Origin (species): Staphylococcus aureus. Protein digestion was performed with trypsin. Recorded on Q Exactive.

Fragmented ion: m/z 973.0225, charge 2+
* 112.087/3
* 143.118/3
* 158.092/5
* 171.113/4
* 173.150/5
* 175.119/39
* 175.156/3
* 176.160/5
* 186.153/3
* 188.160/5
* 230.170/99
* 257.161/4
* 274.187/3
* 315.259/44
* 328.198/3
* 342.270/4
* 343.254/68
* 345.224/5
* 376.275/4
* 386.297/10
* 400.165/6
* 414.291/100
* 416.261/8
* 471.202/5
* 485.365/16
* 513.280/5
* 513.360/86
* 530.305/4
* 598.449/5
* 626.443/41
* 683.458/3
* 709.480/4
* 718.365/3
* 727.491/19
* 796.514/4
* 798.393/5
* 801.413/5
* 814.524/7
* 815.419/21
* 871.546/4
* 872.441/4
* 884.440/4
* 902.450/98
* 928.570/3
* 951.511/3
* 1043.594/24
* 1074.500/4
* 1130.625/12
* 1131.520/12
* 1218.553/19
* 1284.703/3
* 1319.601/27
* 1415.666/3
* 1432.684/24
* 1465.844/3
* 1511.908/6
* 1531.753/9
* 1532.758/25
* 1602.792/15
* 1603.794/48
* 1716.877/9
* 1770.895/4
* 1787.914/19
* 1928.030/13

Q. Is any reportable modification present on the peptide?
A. Yes, this peptide carries a TMT 6/10/11-plex tag on the N-terminus.

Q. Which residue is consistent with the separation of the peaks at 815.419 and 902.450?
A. The spacing of 87.031 matches serine (S), whose residue mass is 87.032.

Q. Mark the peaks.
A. 175.12 [y1 +R]; 274.19 [y2 +V]; 345.22 [y3 +A]; 416.26 [y4 +A]; 530.31 [y5 +N]; 718.37 [y7 +GM]; 815.42 [y8 +P]; 902.45 [y9 +S]; 1074.50 [y11 +GD]; 1131.52 [y12 +G]; 1218.55 [y13 +S]; 1319.60 [y14 +T]; 1432.68 [y15 +L]; 1531.75 [y16 +V]; 1602.79 [y17 +A]; 343.25 [b1 +(tmt)-I]; 414.29 [b2 +A]; 513.36 [b3 +V]; 626.44 [b4 +L]; 727.49 [b5 +T]; 814.52 [b6 +S]; 871.55 [b7 +G]; 928.57 [b8 +G]; 1043.59 [b9 +D]; 1130.63 [b10 +S]; 1284.70 [b12 +PG]; 158.09 [y1-NH3]; 257.16 [y2-NH3]; 328.20 [y3-NH3]; 513.28 [y5-NH3]; 798.39 [y8-NH3]; 884.44 [y9-H2O]; 1415.67 [y15-NH3]; 709.48 [b5-H2O]; 796.51 [b6-H2O]; 315.26 [a1]; 386.30 [a2]; 485.37 [a3]; 598.45 [a4]; 143.12 [int. AV-CO]; 171.11 [int. AV]; 400.17 [int. PGMN]; 471.20 [int. PGMNA]; 112.09 [Imm-R-NH3]; 230.17 [whole tag]

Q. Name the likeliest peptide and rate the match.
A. {"(tmt)-IAVLTSGGDSPGMNAAVR": 0.99}

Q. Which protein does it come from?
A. ATP-dependent 6-phosphofructokinase (pfkA, P65694), residues 4 to 21.

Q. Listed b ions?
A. b1, b2, b3, b4, b5, b6, b7, b8, b9, b10 and b12.